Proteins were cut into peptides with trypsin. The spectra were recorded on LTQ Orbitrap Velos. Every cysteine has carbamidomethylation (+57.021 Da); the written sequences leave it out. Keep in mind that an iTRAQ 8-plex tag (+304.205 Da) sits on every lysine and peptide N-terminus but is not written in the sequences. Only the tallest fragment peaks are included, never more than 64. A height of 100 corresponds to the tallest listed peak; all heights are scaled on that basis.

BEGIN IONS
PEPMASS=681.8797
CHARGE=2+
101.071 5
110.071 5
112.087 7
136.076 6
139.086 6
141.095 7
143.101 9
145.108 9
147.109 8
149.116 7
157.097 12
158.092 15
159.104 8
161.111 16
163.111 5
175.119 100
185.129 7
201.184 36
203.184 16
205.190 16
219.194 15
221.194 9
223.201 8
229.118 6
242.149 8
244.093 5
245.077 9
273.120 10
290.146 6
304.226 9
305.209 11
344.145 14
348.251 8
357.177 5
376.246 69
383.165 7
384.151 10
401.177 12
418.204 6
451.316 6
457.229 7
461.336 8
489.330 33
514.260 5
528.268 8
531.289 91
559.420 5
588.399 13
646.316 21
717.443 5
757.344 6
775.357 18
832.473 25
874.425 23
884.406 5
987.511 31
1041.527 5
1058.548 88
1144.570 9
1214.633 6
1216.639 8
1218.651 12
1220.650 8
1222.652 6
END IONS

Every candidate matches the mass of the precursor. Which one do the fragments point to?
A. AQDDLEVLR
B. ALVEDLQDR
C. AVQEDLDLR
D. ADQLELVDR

It is B, ALVEDLQDR. How many b and y ions does each candidate match? 3 for A, 13 for B, 3 for C and 4 for D.

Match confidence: firm
Peak labels: 175.119: y1 | 290.146: y2 | 418.204: y3 | 531.289: y4 | 646.316: y5 | 775.357: y6 | 874.425: y7 | 987.511: y8 | 376.246: b1 | 489.330: b2 | 588.399: b3 | 717.443: b4 | 832.473: b5 | 158.092: y1-17 | 273.120: y2-17 | 401.177: y3-17 | 514.260: y4-17 | 757.344: y6-18 | 348.251: a1 | 461.336: a2 | 229.118: internal VE | 242.149: internal LQ | 244.093: internal QD | 245.077: internal ED | 344.145: internal VED | 357.177: internal DLQ | 457.229: internal LVED | 101.071: imm Q | 112.087: imm R-17